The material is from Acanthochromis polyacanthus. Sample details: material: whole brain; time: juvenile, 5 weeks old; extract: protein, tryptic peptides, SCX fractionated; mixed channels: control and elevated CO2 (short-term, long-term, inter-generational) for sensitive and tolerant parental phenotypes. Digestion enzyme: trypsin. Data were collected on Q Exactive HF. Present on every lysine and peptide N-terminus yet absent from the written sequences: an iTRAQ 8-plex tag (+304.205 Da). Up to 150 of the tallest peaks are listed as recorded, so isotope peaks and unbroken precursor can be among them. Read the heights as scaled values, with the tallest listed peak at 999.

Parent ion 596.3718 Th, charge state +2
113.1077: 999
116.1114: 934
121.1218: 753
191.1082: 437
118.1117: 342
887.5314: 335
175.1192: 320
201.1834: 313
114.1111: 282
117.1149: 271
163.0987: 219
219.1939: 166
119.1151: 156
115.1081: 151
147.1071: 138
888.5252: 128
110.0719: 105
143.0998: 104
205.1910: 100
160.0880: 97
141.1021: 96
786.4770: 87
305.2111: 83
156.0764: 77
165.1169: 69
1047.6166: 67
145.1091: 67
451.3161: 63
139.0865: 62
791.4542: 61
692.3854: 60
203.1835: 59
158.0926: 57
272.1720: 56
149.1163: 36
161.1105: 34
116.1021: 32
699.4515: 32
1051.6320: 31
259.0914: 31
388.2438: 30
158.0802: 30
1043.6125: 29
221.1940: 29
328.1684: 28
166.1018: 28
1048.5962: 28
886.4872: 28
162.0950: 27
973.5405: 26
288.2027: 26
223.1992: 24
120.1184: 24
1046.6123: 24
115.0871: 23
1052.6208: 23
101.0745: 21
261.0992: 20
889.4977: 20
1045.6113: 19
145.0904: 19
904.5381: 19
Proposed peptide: TSAQVLIR (99%)
PTMs: only the fixed ones; Chemical formula: C45[13C]7H94N15[15N]O15; Precursor error: +0.1 ppm; Bonds covered: 6 of 7; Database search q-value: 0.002
Peak labels:
113.1077	reporter ion
114.1111	reporter ion
115.1081	reporter ion
116.1021	reporter ion
116.1114	reporter ion
117.1149	reporter ion
118.1117	reporter ion
119.1151	reporter ion
120.1184	reporter ion
121.1218	reporter ion
158.0926	y(1)-NH3+
175.1192	y(1)+
288.2027	y(2)+
305.2111	tag ion
692.3854	b(4)+
699.4515	y(6)+
786.4770	y(7)+
791.4542	b(5)+
904.5381	b(6)+